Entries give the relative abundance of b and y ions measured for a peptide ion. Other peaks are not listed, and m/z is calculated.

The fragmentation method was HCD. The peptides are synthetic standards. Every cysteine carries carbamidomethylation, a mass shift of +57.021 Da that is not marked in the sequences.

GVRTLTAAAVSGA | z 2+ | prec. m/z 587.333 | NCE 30
1027.589	60 <b11+>
940.557	539 <b10+>
841.489	999 <b9+>
770.452	310 <b8+>
699.415	100 <b7+>
628.378	30 <b6+>
527.330	20 <b5+>
514.298	150 <b11++>
470.782	60 <b10++>
421.248	400 <b9++>
414.246	10 <b4+>
404.214	30 <y5+>
385.730	340 <b8++>
350.211	30 <b7++>
333.177	80 <y4+>
313.198	20 <b3+>
234.108	500 <y3+>
147.076	170 <y2+>

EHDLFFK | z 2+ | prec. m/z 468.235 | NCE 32
806.420	55 <y6+>
789.357	44 <b6+>
669.361	801 <y5+>
642.288	241 <b5+>
554.334	252 <y4+>
495.220	318 <b4+>
441.250	384 <y3+>
403.713	856 <y6++>
382.136	340 <b3+>
294.181	801 <y2+>
267.109	450 <b2+>
147.113	999 <y1+>

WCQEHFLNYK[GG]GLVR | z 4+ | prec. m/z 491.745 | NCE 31
1115.473	30 <b8+>
1001.430	30 <b7+>
963.537	20 <y7+>
888.346	20 <b6+>
849.494	20 <y6+>
741.277	10 <b5+>
686.431	50 <y5+>
680.878	20 <y10++>
639.772	80 <b9++>
558.240	50 <b8++>
501.219	20 <b7++>
444.677	20 <b6++>
444.293	999 <y4+>
425.251	50 <y6++>
387.271	70 <y3+>
347.117	40 <b2+>
343.719	30 <y5++>
274.187	90 <y2+>
175.119	120 <y1+>